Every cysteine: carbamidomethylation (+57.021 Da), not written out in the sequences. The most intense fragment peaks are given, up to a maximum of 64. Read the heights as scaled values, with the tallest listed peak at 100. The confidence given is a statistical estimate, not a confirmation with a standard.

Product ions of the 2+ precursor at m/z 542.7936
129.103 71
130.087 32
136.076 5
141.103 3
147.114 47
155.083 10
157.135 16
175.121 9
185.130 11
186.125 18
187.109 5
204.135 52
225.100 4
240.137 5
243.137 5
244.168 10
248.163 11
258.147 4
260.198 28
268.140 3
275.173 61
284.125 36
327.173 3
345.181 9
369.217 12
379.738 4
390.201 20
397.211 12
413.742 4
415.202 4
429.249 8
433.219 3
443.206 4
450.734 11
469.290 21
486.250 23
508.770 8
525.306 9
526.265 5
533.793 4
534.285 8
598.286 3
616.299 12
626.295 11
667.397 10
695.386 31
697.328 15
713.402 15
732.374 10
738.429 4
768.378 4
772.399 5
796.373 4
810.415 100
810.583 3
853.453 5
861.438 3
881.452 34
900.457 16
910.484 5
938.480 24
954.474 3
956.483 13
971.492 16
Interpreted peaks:
- 147.114: y1 +K
- 204.135: y2 +G
- 275.173: y3 +A
- 390.201: y4 +N[+0.9840]
- 616.299: y6 +PE
- 772.399: y7 +R
- 900.457: y8 +Q
- 450.734: y8^2
- 971.492: y9 +A
- 486.250: y9^2
- 185.130: b2 +LA
- 469.290: b4 +QR
- 695.386: b6 +PE
- 810.415: b7 +N[+0.9840]
- 881.452: b8 +A
- 938.480: b9 +G
- 129.103: y1-18
- 130.087: y1-17
- 186.125: y2-18
- 187.109: y2-17
- 258.147: y3-17
- 598.286: y6-18
- 954.474: y9-17
- 157.135: a2
- 667.397: a6
- 853.453: a8
- 910.484: a9
- 533.793: parent-18^2
- 534.285: parent-17^2
Proposed sequence: LAQRPEN[+0.9840]AGK (confident, 99%)
Formula: C45H77N15O16; Monoisotopic mass: 1083.5673 Da; Share of listed intensity explained: 69%; Cleavages seen: 8 of 9

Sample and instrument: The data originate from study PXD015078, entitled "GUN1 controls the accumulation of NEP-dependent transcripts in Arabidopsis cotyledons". Origin (species): Arabidopsis thaliana. Recorded for this sample: strain: Col-0; genotype: wild type; material: seedlings (cotyledons); treatment: lincomycin; time: 6 days after sowing; extract: soluble protein fraction. Protease: trypsin. Tandem mass spectra were obtained on Q Exactive.